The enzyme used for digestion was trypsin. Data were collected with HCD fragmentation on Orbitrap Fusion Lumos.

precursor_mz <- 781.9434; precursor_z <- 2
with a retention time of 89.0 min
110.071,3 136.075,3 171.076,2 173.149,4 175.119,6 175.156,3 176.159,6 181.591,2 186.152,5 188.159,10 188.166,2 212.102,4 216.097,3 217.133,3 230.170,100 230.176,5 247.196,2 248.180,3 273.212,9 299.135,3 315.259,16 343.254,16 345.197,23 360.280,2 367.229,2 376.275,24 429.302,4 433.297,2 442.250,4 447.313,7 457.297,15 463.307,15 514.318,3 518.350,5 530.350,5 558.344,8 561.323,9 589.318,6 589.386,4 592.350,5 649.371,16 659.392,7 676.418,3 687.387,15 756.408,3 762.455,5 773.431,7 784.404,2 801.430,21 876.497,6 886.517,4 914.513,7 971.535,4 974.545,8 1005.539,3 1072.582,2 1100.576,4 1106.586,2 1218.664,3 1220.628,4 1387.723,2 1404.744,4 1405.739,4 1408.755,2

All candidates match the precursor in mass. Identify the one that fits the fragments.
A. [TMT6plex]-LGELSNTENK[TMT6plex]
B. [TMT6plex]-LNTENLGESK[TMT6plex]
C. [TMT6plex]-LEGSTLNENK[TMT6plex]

B

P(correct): 99%
Peaks accounted for:
216.097  NT internal
230.170  intact tag
315.259  a(1)
343.254  b(1)
376.275  y(1)
429.302  a(2)
457.297  b(2)
463.307  y(2)
530.350  a(3)
558.344  b(3)
592.350  y(3)
649.371  y(4)
659.392  a(4)
687.387  b(4)
762.455  y(5)
773.431  precursor-NH3²⁺
784.404  b(5)-NH3
801.430  b(5)
876.497  y(6)
886.517  a(6)
914.513  b(6)
971.535  b(7)
1005.539  y(7)
1072.582  a(8)
1100.576  b(8)
1106.586  y(8)
1220.628  y(9)